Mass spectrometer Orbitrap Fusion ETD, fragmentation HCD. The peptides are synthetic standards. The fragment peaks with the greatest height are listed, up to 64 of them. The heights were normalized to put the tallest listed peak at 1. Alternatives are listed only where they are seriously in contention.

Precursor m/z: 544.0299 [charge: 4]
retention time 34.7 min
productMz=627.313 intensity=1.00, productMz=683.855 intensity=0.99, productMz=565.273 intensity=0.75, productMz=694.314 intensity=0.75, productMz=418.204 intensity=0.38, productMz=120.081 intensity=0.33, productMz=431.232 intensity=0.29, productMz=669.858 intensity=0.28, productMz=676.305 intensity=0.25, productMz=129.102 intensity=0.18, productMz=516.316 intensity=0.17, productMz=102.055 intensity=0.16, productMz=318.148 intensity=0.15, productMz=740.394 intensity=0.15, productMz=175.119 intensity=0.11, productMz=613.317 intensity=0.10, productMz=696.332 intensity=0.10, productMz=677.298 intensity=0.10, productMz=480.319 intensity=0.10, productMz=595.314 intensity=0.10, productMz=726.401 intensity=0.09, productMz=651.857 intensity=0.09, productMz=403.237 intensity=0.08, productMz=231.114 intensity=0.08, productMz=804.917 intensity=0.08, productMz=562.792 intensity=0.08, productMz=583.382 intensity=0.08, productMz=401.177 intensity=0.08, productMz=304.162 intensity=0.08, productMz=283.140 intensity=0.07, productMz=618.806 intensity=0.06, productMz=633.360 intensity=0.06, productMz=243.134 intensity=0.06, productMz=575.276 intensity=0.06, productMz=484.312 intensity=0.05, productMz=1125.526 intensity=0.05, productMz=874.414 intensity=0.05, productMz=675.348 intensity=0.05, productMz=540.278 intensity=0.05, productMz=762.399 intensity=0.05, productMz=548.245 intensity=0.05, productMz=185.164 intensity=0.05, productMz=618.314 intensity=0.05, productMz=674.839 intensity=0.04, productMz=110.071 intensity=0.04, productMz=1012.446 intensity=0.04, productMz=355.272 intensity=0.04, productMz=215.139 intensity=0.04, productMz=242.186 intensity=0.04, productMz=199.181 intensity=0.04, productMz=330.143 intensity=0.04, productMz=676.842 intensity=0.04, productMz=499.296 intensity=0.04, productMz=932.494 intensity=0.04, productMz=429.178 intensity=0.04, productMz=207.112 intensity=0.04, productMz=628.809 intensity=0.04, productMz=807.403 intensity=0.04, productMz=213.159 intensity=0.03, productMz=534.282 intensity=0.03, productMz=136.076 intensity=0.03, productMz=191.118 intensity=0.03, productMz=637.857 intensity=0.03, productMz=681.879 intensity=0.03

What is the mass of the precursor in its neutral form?
The expression (m/z − 1.00728) × 4 evaluates to 2172.090 Da.

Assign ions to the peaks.
ion	m/z
y1	175.119
y2	304.162
y3	418.204
y4	565.273
y4²⁺	283.140
y5	694.314
y6	807.403
b2	242.186
b3	355.272
b4	484.312
b5	583.382
b9²⁺	534.282
b10²⁺	562.792
b11²⁺	627.313
b12²⁺	683.855
b13²⁺	740.394
b14²⁺	804.917
y3-NH3	401.177
y4-NH3	548.245
y5-H2O	676.305
b11-H2O²⁺	618.314
b11-NH3²⁺	618.806
b12-NH3²⁺	675.348
int IE-CO	215.139
int IE	243.134
E immonium	102.055
H immonium	110.071
F immonium	120.081
y5-H2O isotope	677.298

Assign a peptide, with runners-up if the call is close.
{"KLIEVAEM(ox)HGELIEFNER": "confident"}

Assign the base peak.
The ion b11²⁺ gives the peak at m/z 627.313; it corresponds to the first 11 residues (KLIEVAEMHGE), charge 2+.

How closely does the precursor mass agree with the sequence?
Theoretical m/z 544.0294; mass error +0.9 ppm.